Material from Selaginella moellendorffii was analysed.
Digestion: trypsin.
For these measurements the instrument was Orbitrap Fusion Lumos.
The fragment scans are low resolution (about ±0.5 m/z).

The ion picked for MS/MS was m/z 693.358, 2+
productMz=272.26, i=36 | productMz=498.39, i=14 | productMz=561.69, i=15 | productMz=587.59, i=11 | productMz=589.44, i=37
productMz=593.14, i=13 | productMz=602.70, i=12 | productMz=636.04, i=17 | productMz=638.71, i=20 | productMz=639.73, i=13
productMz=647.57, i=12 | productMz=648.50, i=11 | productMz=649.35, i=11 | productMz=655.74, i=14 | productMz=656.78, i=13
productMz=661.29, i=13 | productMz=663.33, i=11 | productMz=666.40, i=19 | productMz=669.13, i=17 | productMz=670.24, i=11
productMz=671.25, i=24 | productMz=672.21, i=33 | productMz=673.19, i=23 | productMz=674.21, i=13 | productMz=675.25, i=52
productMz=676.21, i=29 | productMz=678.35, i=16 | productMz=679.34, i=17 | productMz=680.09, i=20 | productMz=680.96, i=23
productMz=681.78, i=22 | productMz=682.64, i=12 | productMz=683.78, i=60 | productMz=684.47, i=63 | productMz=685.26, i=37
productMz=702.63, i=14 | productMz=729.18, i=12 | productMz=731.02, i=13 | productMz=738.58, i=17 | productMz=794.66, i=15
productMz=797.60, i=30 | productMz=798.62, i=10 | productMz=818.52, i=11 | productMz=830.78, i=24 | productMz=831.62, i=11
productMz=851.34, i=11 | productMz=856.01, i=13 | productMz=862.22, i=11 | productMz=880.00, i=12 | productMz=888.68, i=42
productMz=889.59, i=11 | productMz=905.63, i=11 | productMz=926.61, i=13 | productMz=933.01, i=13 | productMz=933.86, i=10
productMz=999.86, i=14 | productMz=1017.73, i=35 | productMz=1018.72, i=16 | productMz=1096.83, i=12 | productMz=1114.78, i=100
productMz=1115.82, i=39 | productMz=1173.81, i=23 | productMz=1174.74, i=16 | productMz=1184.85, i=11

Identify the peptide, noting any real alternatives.
VLGVEWISDDPR [99%]

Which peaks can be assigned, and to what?
m/z 272.26: y(2)
m/z 498.39: b(5)
m/z 587.59: y(10)++
m/z 589.44: y(5)
m/z 702.63: y(6)
m/z 797.60: b(7)
m/z 798.62: b(7) isotope
m/z 888.68: y(7)
m/z 889.59: y(7) isotope
m/z 999.86: b(9)
m/z 1017.73: y(8)
m/z 1018.72: y(8) isotope
m/z 1114.78: b(10)
m/z 1115.82: b(10) isotope
m/z 1173.81: y(10)
m/z 1174.74: y(10) isotope